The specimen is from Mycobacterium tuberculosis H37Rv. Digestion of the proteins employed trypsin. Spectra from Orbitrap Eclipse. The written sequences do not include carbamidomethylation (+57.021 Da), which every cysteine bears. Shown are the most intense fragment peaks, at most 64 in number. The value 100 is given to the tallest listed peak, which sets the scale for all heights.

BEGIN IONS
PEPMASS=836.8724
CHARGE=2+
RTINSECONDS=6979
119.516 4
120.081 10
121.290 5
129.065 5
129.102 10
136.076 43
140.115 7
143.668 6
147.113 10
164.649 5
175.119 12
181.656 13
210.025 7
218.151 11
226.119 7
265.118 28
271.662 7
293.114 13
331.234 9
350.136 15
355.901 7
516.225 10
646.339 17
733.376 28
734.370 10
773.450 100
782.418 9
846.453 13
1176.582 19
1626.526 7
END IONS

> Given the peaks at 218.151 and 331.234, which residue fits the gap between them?
gap=113.083; residue=leucine or isoleucine (L/I); residue mass=113.084

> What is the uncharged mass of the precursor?
By the relation M = (m/z − 1.00728) × 2, M is 1671.730 Da.

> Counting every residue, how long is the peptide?
Length: 15 residues.

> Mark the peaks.
129.102  y1-H2O
136.076  imm Y
147.113  y1
218.151  y2
265.118  a2
293.114  b2
331.234  y3
350.136  b3
646.339  y6
733.376  y7
846.453  y8
1176.582  y11

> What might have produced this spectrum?
YEGM[+15.9949]DSQLSADELAK, confident, 99%